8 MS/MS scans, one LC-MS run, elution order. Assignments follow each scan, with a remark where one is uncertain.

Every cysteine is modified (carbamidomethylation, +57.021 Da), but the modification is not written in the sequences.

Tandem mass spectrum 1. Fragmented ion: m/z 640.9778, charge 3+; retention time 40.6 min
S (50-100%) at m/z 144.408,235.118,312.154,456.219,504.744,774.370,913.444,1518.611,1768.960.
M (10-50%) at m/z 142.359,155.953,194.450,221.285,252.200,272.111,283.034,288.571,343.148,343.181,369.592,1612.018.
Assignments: y7^2+ = 456.219; y8^2+ = 504.744; y6 = 774.370; b8 = 913.444
Rank 1: IVYGHLDDPHNQEIDR (confidence 60%); or other (confidence 40%)
Measured neutral mass: 1919.912 Da

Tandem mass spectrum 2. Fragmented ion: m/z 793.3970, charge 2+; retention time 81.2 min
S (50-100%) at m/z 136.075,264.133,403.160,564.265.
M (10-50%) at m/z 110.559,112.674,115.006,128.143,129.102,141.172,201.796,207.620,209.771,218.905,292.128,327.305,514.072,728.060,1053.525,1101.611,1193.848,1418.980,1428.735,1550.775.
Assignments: y1-H2O = 129.102; immonium Y = 136.075; a2 = 264.133; b2 = 292.128; b3-NH3 = 403.160; y6 = 564.265; y10 = 1053.525
Rank 1: QYQLLFTQGSGESK (confidence 60%); or other (confidence 40%)
Measured neutral mass: 1584.779 Da

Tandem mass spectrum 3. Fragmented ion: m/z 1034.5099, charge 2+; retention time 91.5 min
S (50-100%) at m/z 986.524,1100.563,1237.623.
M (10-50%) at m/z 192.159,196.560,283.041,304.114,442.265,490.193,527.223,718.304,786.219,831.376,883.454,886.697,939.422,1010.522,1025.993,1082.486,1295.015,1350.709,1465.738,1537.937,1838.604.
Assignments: b3 = 304.114; b4 = 490.193; b6 = 718.304; y9 = 986.524; prec-NH3^2+ = 1025.993; b9 = 1082.486; y10 = 1100.563; y11 = 1237.623; y12 = 1350.709; y13 = 1465.738
Rank 1: SSEWLDIHNPATNEVISR (confidence 90%)
Mods: none | Chemical formula: C89H138N26O31 | Monoisotopic mass: 2067.0021 Da | Intensity explained: 64% | Backbone bonds with an ion: 7 of 17 | Protein match: Methylmalonate-semialdehyde/malonate-semialdehyde dehydrogenase [acylating], mitochondrial (ALDH6A1, A0A671UE45) | Location: 43-60 | Measured neutral mass: 2067.005 Da

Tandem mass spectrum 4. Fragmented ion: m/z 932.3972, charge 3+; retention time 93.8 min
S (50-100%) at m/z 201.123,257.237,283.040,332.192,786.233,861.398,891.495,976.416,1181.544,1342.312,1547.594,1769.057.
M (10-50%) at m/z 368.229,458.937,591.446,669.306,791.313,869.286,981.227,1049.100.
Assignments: b2 = 201.123; y4 = 332.192; y9 = 861.398; y10 = 976.416; y15 = 1547.594
Rank 1: SLYVAEFHSVDPDDDEDDDGIEGGAK (confidence 60%); or other (confidence 40%)
Measured neutral mass: 2794.170 Da

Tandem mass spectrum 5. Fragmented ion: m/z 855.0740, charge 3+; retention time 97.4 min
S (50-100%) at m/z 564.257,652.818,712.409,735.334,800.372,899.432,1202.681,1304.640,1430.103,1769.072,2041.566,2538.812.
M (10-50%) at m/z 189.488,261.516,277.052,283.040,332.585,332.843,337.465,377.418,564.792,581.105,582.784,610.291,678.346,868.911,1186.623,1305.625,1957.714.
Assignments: y6 = 564.257; y13^2+ = 652.818; b8 = 800.372; b9 = 899.432; y13 = 1304.640
Rank 1: SHNGGIYAVSWSPDSSQLISASGDK (confidence 60%); or other (confidence 40%)
Measured neutral mass: 2562.200 Da

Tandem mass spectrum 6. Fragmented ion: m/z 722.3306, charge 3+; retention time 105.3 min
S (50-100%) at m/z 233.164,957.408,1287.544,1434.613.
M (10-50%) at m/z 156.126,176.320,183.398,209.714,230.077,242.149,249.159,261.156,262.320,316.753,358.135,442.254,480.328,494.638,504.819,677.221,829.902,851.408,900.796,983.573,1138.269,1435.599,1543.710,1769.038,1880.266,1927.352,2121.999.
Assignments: a2 = 233.164; b2 = 261.156; int QDN = 358.135; y8 = 957.408; y11 = 1287.544; y12 = 1434.613
Rank 1: FIQDNIFGICPHMTDDNK (confidence 60%); or other (confidence 40%)
Measured neutral mass: 2163.970 Da

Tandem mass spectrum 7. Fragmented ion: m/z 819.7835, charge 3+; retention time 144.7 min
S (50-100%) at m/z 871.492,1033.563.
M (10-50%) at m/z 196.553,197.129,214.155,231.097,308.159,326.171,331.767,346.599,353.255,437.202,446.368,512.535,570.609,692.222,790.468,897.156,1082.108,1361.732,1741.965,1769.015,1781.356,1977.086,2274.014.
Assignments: a2 = 214.155; int TE = 231.097; b3-NH3 = 326.171; y7 = 790.468; y17^2+ = 871.492; y10 = 1033.563; y13 = 1361.732; y17 = 1741.965
Rank 1: QLTEMLPGILSQLGADSLSSLRK (confidence 60%); or other (confidence 40%)
Measured neutral mass: 2456.329 Da

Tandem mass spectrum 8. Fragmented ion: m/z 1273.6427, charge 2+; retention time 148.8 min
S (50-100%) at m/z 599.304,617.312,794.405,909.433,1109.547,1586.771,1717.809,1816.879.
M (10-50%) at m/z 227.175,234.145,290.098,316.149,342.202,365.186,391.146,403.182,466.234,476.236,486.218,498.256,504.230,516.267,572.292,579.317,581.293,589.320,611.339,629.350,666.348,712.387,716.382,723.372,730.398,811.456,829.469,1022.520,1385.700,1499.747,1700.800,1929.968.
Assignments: int LL = 227.175; y2 = 234.145; int SSD = 290.098; int SDL = 316.149; int DLL = 342.202; y3 = 365.186; b4 = 391.146; int SSDL = 403.182; y4 = 466.234; a5 = 476.236; b5-H2O = 486.218; b5 = 504.230; y5 = 579.317; a6 = 589.320; b6-H2O = 599.304; b6 = 617.312; y6 = 666.348; b7-H2O = 712.387; y7 = 723.372; b7 = 730.398; y8 = 794.405; b8-H2O = 811.456; b8 = 829.469; y9 = 909.433; y10 = 1022.520; y11 = 1109.547; y13 = 1385.700; y14 = 1499.747; y15 = 1586.771; y16-NH3 = 1700.800; y16 = 1717.809; y17 = 1816.879; y18 = 1929.968
Rank 1: TSSDLLLVMSNLYSLDAGSLTMSK (confidence 99%)
Mods: none | Chemical formula: C109H184N26O39S2 | Monoisotopic mass: 2545.2655 Da | Intensity explained: 91% | Backbone bonds with an ion: 18 of 23 | Protein match: UTP--glucose-1-phosphate uridylyltransferase (UGP2, A0A671WT44) | Location: 395-418 | Measured neutral mass: 2545.271 Da

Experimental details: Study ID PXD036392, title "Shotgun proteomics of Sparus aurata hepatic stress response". The sample under study is from Sparus aurata. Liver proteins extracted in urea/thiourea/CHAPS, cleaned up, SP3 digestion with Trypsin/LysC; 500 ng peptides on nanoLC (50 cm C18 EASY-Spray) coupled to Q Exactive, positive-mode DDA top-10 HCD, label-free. Sample details: material: liver; trial: overcrowding; time: 54 days. Digestion protease: trypsin. Recorded on Q Exactive.